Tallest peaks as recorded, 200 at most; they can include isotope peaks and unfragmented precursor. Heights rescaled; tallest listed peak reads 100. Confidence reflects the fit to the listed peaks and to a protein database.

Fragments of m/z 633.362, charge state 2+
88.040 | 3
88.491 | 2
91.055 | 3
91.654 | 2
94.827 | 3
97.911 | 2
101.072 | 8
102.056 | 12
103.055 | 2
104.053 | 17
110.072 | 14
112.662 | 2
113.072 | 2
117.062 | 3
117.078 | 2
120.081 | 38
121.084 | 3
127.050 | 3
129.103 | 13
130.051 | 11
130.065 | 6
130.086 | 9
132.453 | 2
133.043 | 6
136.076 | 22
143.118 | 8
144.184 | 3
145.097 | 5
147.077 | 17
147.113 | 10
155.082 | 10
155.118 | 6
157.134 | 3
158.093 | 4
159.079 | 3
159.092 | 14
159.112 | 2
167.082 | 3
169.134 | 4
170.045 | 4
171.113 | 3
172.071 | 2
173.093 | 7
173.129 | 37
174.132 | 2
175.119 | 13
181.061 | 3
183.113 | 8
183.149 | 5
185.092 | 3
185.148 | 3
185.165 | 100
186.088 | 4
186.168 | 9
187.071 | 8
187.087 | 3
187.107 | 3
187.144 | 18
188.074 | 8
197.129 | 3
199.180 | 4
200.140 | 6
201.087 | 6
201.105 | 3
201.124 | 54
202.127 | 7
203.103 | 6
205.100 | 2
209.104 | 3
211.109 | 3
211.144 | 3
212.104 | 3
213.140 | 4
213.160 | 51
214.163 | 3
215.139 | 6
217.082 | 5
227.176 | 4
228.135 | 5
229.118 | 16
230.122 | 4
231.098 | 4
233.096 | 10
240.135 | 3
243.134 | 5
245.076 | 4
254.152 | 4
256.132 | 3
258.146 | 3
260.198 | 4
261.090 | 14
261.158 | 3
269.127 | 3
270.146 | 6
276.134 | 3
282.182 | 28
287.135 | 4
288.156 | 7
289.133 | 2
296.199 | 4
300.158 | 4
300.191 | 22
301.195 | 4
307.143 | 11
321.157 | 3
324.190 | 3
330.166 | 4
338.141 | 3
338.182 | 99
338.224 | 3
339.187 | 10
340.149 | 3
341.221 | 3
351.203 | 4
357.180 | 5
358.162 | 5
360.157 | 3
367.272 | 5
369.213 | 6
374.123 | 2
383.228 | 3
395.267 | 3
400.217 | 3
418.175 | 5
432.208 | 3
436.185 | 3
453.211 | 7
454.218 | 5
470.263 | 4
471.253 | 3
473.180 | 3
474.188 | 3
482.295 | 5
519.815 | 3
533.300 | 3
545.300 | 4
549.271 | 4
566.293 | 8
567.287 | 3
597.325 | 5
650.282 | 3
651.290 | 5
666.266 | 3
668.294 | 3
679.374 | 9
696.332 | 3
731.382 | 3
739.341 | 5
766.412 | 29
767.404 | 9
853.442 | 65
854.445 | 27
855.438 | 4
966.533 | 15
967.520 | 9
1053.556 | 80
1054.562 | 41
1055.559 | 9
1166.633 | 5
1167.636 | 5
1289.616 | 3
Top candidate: VLSLSSLLDYR (confidence 99%)
Elemental formula: C57H96N14O18
Intensity explained: 57%
Cleavages seen: 10 of 10
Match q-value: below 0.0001
Measured neutral mass: 1264.709 Da
Assigned peaks:
175.119 y1
338.182 y2
453.211 y3
566.293 y4
679.374 y5
766.412 y6
853.442 y7
966.533 y8
1053.556 y9
1166.633 y10
213.160 b2
300.191 b3
158.093 y1-NH3
321.157 y2-NH3
436.185 y3-NH3
549.271 y4-NH3
282.182 b3-H2O
395.267 b4-H2O
482.295 b5-H2O
185.165 a2
173.129 int(LS-CO)
183.113 int(LS-H2O)
199.180 int(LL-CO)
201.124 int(LS)
227.176 int(LL)
229.118 int(LD)
270.146 int(SLS-H2O)
288.156 int(SLS)
88.040 D immonium
136.076 Y immonium
174.132 int(LS-CO) iso1
186.168 a2 iso1
202.127 int(LS) iso1
214.163 b2 iso1
230.122 int(LD) iso1
301.195 b3 iso1
339.187 y2 iso1
854.445 y7 iso1
1054.562 y9 iso1
1055.559 y9 iso2
1167.636 y10 iso1

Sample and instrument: Digestion of the proteins employed trypsin. Fragmented by HCD.